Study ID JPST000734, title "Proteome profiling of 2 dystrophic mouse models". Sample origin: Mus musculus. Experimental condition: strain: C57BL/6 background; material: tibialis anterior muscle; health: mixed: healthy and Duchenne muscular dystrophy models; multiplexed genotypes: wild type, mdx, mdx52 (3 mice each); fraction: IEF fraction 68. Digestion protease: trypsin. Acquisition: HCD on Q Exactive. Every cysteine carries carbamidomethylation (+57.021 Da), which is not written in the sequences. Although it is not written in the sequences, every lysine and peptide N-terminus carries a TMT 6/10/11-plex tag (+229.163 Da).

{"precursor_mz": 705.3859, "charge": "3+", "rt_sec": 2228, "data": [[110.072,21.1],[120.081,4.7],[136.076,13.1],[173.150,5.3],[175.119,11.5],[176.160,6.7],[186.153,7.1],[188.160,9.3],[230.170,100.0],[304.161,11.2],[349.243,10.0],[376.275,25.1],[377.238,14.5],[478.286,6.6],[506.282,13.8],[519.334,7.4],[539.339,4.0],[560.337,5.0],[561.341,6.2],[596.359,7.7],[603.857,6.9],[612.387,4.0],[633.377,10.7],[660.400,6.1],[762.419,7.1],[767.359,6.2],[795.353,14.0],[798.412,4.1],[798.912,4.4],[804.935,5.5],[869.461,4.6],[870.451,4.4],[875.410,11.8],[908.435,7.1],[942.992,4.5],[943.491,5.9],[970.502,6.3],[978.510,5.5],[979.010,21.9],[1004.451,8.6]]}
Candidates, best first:
1. FECEISKENE[+14.0157]K (highly likely, 90%)
Elemental formula: C84[13C]12H155N18[15N]3O29S | Monoisotopic mass: 2113.1334 Da | Precursor mass error: +1.2 ppm | Bond coverage: 9 of 10 | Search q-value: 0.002 | Observed mass: 2113.136 Da | Residues whose order the peaks leave open: C3-E4
Explained peaks:
120.081: imm. F
230.170: tag ion
349.243: a1
376.275: y1
377.238: b1
478.286: a2
506.282: b2
519.334: y2
560.337: y5²⁺
603.857: y6²⁺
633.377: y3
660.400: y7²⁺
762.419: y4
767.359: a4
795.353: b4
798.412: b9²⁺
798.912: b9²⁺ M+1
804.935: y9²⁺
869.461: y10²⁺
908.435: b5